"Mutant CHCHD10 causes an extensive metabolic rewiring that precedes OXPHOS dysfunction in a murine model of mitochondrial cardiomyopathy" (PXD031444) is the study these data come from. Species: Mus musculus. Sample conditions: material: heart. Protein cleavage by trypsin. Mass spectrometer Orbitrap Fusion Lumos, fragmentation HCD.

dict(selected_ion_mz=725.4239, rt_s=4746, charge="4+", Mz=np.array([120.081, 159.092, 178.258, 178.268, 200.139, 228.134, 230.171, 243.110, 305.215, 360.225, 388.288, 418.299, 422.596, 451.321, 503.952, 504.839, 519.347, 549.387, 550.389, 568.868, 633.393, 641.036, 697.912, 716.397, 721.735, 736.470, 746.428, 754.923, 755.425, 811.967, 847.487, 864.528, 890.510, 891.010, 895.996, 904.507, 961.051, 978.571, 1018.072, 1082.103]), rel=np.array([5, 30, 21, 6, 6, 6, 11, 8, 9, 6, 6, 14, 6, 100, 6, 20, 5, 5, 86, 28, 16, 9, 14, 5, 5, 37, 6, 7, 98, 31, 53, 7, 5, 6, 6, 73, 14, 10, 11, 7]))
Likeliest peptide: [TMTpro]-LTGK[TMTpro]QEEDLANINQWVK[TMTpro] (high)
Elemental formula: C111[13C]21H215N27[15N]6O38
Mass error: +8.0 ppm
Intensity explained: 87%
Cleavages seen: 15 of 16
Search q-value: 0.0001
Organism: Mus musculus
Neutral mass: 2897.666 Da
Order taken from the database: G3-K4
Peak identities:
- imm(W), 159.092
- internal NI-CO, 200.139
- internal NI, 228.134
- internal NQ, 243.110
- tag ion, 305.215
- y3-NH3 2+, 360.225
- b1, 418.299
- y1, 451.321
- b4 2+, 504.839
- b2, 519.347
- y2, 550.389
- b5 2+, 568.868
- b6 2+, 633.393
- b7 2+, 697.912
- y3, 736.470
- b8 2+, 755.425
- b9 2+, 811.967
- b10 2+, 847.487
- y4, 864.528
- b11-NH3 2+, 895.996
- b11 2+, 904.507
- b12 2+, 961.051
- y5, 978.571
- b13 2+, 1018.072
- b14 2+, 1082.103